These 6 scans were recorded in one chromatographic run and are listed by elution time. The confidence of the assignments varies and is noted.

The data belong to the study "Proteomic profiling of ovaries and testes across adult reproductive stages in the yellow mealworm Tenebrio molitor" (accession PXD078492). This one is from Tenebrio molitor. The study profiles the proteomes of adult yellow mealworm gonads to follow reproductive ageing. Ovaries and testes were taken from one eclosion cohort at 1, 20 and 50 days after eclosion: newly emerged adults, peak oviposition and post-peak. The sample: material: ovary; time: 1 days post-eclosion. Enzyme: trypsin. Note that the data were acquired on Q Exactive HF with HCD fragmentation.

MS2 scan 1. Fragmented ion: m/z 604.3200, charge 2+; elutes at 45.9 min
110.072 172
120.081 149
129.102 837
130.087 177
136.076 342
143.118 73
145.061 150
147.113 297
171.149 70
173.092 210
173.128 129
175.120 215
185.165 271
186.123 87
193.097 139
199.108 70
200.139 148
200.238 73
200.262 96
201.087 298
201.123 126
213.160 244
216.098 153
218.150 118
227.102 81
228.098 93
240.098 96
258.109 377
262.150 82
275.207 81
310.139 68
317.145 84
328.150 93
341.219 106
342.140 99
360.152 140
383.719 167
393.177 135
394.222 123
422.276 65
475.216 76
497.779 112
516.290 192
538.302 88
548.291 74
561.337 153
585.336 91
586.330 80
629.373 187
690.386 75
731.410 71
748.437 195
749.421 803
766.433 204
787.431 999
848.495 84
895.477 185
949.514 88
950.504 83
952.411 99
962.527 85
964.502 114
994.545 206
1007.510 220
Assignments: imm. F (120.081), y(1)-18 (129.102), y(1)-17 (130.087), b(1) (145.061), y(1) (147.113), b(2)-18 (228.098), y(2) (275.207), PTE-18 internal (310.139), PTE internal (328.150), b(3)-18 (342.140), b(3) (360.152), y(3) (422.276), PTEF internal (475.216), y(6)-18 (731.410), y(6) (749.421), y(7) (848.495), y(8) (962.527)
Candidate sequences:
1. [+43.0058]-TTNVPTEFKK | 0.90
Error: +0.8 ppm
Backbone bonds with an ion: 7 of 9

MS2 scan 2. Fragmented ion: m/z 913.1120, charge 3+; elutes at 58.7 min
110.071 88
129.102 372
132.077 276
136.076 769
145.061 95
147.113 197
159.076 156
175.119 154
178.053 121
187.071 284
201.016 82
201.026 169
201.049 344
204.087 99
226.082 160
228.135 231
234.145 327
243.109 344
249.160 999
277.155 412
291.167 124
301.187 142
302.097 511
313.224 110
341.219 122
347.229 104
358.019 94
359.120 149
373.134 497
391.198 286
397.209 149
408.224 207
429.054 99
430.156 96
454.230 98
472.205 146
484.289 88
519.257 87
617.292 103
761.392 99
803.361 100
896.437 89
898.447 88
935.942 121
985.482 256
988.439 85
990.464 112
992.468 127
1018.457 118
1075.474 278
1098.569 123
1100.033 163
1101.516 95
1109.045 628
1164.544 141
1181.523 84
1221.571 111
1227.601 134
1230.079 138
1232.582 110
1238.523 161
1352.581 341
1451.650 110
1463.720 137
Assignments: imm. H (110.071), y(1)-18 (129.102), imm. Y (136.076), y(1) (147.113), IN internal (228.135), y(2) (234.145), NQ internal (243.109), a(2) (249.160), b(2) (277.155), y(3) (347.229), b(3) (391.198), y(4) (484.289), b(4) (519.257), y(6) (761.392), y(7) (898.447), y(8) (985.482), y(9) (1098.569), y(18)-18^2+ (1100.033), y(18)^2+ (1109.045), y(19)-17^2+ (1164.544), y(20)-17^2+ (1221.571), y(10) (1227.601), y(20)^2+ (1230.079)
Candidate sequences:
1. YINQPSYYKDHVEISHNYHLSK picked at isotope +2 | 0.99
Backbone bonds with an ion: 12 of 21
Taxon: Tenebrio molitor

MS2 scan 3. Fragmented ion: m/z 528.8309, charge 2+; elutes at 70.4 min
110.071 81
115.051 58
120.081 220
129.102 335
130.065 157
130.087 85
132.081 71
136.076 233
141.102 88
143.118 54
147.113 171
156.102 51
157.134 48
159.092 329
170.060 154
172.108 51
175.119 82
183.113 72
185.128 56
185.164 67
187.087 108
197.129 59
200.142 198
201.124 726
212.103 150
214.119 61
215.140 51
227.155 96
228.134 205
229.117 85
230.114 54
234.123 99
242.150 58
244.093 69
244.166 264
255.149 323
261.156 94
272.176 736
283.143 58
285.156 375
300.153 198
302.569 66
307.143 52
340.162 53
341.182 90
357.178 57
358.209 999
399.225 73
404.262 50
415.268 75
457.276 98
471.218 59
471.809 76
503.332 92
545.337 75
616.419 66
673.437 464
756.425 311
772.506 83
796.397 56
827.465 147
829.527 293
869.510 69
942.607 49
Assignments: b(1) (115.051), y(1)-18 (129.102), y(1)-17 (130.087), y(1) (147.113), a(2) (200.142), GVG internal (214.119), b(2) (228.134), b(3) (285.156), y(3) (404.262), y(8)^2+ (415.268), y(9)^2+ (471.809), y(4) (503.332), y(5) (616.419), y(6) (673.437), y(7) (772.506), y(8) (829.527), y(9) (942.607)
Candidate sequences:
1. [+43.0058]-ALGVGLVTRK | 0.85
Error: +2.0 ppm
Backbone bonds with an ion: 8 of 9
Taxon: Tenebrio molitor

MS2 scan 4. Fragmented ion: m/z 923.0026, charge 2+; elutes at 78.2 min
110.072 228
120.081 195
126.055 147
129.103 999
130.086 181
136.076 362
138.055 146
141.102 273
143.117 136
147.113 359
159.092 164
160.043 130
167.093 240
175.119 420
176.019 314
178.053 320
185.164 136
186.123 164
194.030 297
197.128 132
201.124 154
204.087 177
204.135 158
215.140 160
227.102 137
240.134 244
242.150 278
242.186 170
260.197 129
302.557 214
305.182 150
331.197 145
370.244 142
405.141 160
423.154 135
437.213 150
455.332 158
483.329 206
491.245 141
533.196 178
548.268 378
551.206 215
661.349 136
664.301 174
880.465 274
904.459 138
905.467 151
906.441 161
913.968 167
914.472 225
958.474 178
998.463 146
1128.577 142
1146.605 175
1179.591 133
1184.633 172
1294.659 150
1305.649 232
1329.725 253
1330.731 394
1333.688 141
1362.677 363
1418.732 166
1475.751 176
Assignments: y(1)-18 (129.103), y(1)-17 (130.086), y(1) (147.113), b(3)-17 (240.134), AGL internal (242.150), b(4) (370.244), a(5) (455.332), b(5) (483.329), y(4) (548.268), y(5) (661.349), precursor-17^2+ (914.472), b(10) (958.474), y(10)-18 (1128.577), y(10) (1146.605), b(12) (1184.633), y(12) (1362.677), y(13) (1475.751)
Candidate sequences:
1. KAGLISESGDILID[+57.0215]QTK | 0.20
2. KAGLISESGDILIDQTK[+57.0215] | 0.10

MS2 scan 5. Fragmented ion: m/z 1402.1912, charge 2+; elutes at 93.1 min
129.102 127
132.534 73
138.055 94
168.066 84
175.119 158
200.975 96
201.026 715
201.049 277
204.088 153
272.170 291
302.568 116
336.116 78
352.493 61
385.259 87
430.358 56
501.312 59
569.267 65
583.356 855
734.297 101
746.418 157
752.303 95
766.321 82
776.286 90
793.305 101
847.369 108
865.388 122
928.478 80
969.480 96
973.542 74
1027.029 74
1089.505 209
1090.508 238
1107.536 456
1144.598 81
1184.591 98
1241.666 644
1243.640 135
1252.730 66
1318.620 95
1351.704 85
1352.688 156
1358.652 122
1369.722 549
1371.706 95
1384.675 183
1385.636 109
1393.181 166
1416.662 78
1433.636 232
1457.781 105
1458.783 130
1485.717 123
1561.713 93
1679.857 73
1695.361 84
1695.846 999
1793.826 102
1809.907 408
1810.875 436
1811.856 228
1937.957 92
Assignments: a(2) (129.102), y(1) (175.119), y(2) (272.170), GYD internal (336.116), y(3) (385.259), y(5) (583.356), b(7)-18 (734.297), y(6) (746.418), b(7) (752.303), b(8)-18 (847.369), b(8) (865.388), y(18)^2+ (969.480), y(8) (973.542), b(10)-18 (1089.505), b(10)-17 (1090.508), b(10) (1107.536), y(11) (1144.598), y(22)^2+ (1184.591), y(12) (1241.666), b(12) (1318.620), y(13)-18 (1351.704), y(13)-17 (1352.688), y(13) (1369.722), precursor-17^2+ (1393.181), b(13) (1433.636), b(14) (1561.713), y(16) (1695.846), y(17) (1809.907), y(18) (1937.957)
Candidate sequences:
1. VGYDTSELKNPNDQPGGGNLYPTLPR picked at isotope +1 | 0.99
Backbone bonds with an ion: 15 of 25
Taxon: Tenebrio molitor

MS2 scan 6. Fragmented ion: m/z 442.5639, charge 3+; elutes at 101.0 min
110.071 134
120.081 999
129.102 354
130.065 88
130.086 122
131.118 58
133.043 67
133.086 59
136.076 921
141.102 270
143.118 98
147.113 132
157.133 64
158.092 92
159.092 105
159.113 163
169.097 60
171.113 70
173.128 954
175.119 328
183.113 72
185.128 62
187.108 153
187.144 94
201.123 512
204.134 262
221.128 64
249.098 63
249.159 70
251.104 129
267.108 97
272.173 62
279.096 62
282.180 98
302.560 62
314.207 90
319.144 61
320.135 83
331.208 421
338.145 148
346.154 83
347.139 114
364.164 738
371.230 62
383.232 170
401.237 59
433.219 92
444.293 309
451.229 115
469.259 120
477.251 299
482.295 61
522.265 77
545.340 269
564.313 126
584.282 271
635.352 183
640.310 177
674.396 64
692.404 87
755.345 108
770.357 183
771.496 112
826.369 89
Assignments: -
Candidate sequences: unknown